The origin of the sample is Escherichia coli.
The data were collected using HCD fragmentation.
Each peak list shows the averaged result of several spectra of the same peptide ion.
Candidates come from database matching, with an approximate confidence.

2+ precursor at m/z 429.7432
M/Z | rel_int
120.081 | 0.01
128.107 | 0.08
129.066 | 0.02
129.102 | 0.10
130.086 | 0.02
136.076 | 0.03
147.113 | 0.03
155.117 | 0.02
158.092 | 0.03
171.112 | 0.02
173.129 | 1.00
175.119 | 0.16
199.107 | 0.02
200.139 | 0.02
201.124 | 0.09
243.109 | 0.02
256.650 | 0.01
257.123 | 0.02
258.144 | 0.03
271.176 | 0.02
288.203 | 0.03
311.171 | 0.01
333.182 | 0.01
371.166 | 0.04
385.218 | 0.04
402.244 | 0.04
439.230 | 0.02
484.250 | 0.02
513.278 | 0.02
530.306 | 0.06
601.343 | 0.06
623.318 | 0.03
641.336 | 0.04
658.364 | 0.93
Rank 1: TVGAQNIR (confidence 0.99)
Elemental formula: C35H63N13O12
Share of listed intensity explained: 86%
Bonds covered: 6 of 7
From protein: Formate dehydrogenase, nitrate-inducible, major subunit (fdnG, P24183)
Position in protein: 416-423
Taxon: Escherichia coli
Order not fixed by the main ion series: T1-V2
Peaks accounted for:
y1	175.119
y2	288.203
y3	402.244
y4	530.306
y5	601.343
y6	658.364
b2	201.124
b3	258.144
y1-NH3	158.092
y2-NH3	271.176
y3-NH3	385.218
y4-NH3	513.278
y6-NH3	641.336
b4-H2O	311.171
b5-H2O	439.230
a2	173.129
int(GA)	129.066
int(QN)	243.109
int(GAQ)	257.123
int(GAQN)	371.166